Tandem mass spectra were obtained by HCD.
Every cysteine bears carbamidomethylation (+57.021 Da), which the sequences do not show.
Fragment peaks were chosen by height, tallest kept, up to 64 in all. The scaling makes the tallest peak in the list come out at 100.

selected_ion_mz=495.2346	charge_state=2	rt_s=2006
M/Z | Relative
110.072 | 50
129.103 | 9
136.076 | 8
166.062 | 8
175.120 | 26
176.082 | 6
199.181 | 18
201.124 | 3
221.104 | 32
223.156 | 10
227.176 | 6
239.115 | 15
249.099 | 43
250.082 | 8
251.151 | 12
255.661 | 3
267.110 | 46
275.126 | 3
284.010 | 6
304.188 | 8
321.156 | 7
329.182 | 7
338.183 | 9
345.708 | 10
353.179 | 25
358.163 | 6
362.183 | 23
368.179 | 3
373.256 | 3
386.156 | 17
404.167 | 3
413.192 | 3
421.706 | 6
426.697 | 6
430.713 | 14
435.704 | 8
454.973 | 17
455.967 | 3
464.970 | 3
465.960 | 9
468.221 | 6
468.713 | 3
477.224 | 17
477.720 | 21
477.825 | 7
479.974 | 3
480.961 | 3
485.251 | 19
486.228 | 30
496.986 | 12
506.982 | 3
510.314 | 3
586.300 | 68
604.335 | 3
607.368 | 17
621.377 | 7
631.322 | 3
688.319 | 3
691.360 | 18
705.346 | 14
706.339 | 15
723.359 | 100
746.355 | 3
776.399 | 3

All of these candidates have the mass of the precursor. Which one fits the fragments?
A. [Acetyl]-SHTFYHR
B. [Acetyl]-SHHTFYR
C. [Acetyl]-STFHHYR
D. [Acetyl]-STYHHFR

Answer: B

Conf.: near certain, 99%
Peak annotations: Imm-H = 110.072, Imm-Y = 136.076, y1 = 175.120, a2 = 239.115, b2-18 = 249.099, b2 = 267.110, int. HH = 275.126, y2-17 = 321.156, y2 = 338.183, y5-18^2 = 353.179, y5^2 = 362.183, b3-18 = 386.156, b3 = 404.167, y6-18^2 = 421.706, y6^2 = 430.713, y3-17 = 468.221, y3 = 485.251, p-18^2 = 486.228, y4 = 586.300, y5-18 = 705.346, y5-17 = 706.339, y5 = 723.359